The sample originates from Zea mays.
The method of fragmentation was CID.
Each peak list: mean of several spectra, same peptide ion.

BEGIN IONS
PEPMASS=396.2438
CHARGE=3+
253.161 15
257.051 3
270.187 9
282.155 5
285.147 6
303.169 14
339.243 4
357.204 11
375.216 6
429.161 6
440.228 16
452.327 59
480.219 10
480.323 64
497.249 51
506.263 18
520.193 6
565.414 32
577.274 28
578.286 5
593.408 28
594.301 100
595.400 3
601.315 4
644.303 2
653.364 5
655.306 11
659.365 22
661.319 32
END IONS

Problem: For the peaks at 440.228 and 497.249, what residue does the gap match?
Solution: A residue mass of 57.021, that of glycine (G), matches the observed gap of 57.021.

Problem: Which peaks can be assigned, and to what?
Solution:
y2: 303.169
y3: 440.228
y4: 497.249
y5: 594.301
b2: 270.187
b4: 480.323
b5: 593.408
y4-NH3: 480.219
y5-NH3: 577.274
b2-NH3: 253.161
a3: 339.243
a4: 452.327
a5: 565.414
y5-NH3 isotope: 578.286

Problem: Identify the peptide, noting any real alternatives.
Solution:
* LRPLLPGHQR [firm, 99%]

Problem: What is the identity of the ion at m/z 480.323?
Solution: m/z 480.323 is identified as b4, representing the first 4 residues (LRPL), charge 1+.

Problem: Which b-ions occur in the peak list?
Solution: b2, b4 and b5.